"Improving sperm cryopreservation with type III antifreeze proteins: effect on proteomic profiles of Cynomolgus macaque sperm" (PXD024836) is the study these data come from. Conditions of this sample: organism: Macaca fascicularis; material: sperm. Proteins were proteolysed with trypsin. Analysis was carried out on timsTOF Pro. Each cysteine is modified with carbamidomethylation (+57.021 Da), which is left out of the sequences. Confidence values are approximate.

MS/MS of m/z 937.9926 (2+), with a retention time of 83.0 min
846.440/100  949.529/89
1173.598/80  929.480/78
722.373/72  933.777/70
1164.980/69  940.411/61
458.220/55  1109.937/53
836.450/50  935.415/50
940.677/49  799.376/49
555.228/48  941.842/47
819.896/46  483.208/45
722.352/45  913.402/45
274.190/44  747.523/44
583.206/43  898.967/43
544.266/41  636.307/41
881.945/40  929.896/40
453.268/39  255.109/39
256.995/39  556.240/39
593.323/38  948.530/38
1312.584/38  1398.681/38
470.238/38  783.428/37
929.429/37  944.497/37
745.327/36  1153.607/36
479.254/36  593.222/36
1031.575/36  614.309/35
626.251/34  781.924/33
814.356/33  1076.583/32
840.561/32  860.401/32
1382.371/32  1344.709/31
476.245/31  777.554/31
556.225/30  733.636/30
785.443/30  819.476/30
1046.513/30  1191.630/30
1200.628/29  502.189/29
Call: LAESGNLNQLIEDFLAK, 90%
Modified residues: none
Chemical formula: C83H135N21O28
Calculated mass: 1873.9785 Da
Order taken from the database: L1-G5, N6-N8, D13-K17
Peak identities:
458.220 b5
593.323 y5
929.480 precursor-NH3^2
948.530 y8
1076.583 y9
1153.607 b11
1173.598 y10-NH3